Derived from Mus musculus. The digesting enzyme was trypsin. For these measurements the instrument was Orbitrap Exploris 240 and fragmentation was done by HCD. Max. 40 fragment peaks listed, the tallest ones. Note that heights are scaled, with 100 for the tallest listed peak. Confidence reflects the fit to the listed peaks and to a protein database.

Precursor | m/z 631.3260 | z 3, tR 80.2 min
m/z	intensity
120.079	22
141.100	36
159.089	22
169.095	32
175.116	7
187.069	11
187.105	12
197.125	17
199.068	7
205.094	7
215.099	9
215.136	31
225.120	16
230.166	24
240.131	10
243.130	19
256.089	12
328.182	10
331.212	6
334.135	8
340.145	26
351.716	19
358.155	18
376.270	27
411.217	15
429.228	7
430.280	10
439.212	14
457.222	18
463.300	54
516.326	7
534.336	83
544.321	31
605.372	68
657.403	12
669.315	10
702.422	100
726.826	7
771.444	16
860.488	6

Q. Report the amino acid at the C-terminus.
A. Lysine (K)

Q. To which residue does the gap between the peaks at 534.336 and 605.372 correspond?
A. The gap comes to 71.036. The residue that fits is alanine (A), residue mass 71.037.

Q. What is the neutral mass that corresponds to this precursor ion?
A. Mass (neutral) 1890.956 Da, computed as (m/z − 1.00728) × 3.

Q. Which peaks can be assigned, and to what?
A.
m/z 376.270: y1 +K[+229.1629]
m/z 463.300: y2 +S
m/z 534.336: y3 +A
m/z 605.372: y4 +A
m/z 702.422: y5 +P
m/z 351.716: y5^2
m/z 860.488: y7 +SA
m/z 243.130: b2 +EI
m/z 358.155: b3 +D
m/z 457.222: b4 +V
m/z 516.326: y3-H2O
m/z 225.120: b2-H2O
m/z 340.145: b3-H2O
m/z 439.212: b4-H2O
m/z 215.136: a2
m/z 429.228: a4
m/z 141.100: int. AP-CO
m/z 169.095: int. AP
m/z 187.069: int. GE
m/z 187.105: int. DV-CO
m/z 205.094: int. FG
m/z 215.099: int. DV
m/z 240.131: int. APA
m/z 328.182: int. IDV
m/z 334.135: int. EFG
m/z 120.079: F immonium
m/z 230.166: whole tag

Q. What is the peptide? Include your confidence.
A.
1. EIDVLEFGESAPAASK[+229.1629] (prob. 0.99)

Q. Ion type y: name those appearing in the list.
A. y1, y2, y3, y4, y5 and y7.